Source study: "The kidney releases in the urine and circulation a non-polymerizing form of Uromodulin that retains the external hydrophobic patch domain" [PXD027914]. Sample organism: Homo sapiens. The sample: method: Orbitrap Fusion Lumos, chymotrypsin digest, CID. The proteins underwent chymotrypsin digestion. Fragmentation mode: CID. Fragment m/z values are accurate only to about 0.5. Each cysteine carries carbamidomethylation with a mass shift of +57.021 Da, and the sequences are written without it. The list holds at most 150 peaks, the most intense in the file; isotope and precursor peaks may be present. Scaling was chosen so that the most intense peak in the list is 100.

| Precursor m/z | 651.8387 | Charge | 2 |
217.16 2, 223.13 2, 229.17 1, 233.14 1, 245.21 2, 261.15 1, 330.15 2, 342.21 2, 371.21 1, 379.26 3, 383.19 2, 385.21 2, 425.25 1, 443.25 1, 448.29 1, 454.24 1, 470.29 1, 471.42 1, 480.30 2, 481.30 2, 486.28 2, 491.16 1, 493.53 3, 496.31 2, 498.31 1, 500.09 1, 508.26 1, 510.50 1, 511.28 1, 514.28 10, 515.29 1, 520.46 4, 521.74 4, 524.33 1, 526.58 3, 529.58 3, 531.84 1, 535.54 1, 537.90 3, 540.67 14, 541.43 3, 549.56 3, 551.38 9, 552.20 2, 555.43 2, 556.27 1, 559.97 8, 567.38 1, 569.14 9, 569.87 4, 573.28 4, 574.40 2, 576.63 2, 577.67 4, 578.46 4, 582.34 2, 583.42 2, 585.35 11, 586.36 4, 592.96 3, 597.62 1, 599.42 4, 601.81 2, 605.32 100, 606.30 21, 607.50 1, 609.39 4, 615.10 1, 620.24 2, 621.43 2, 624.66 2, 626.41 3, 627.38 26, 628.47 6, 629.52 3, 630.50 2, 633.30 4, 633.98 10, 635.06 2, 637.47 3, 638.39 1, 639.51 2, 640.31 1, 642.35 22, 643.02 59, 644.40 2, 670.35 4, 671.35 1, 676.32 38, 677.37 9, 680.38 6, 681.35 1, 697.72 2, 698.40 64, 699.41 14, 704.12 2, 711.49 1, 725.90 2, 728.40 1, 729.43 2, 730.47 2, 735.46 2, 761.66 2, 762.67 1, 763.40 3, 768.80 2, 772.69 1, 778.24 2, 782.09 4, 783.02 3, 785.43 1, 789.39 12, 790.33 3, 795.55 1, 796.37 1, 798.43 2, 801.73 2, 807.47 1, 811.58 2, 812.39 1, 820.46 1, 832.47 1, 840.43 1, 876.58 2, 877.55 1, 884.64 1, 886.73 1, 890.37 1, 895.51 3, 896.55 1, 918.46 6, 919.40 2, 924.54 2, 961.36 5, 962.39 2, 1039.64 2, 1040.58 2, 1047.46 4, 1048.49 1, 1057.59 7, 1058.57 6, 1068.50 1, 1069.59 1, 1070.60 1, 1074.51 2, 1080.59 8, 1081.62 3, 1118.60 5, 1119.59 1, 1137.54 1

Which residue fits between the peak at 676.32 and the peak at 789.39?
Here the gap is 113.07, a match for leucine or isoleucine (L/I) with its residue mass of 113.08.

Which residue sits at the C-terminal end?
The residue is phenylalanine (F).

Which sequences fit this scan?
{"AIAEELAPERGF": "99%"}

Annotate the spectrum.
m/z 223.13: y2+
m/z 379.26: y3+
m/z 385.21: b4+
m/z 486.28: a5+
m/z 496.31: b5-H2O+
m/z 514.28: b5+
m/z 515.29: b5+ M+1
m/z 605.32: y5+
m/z 606.30: y5+ M+1
m/z 609.39: b6-H2O+
m/z 627.38: b6+
m/z 628.47: b6+ M+1
m/z 643.02: parent-H2O++
m/z 670.35: a7+
m/z 676.32: y6+
m/z 677.37: y6+ M+1
m/z 680.38: b7-H2O+
m/z 681.35: b7-H2O+ M+1
m/z 698.40: b7+
m/z 699.41: b7+ M+1
m/z 789.39: y7+
m/z 790.33: y7+ M+1
m/z 918.46: y8+
m/z 919.40: y8+ M+1
m/z 1047.46: y9+
m/z 1048.49: y9+ M+1
m/z 1080.59: b10+
m/z 1081.62: b10+ M+1
m/z 1118.60: y10+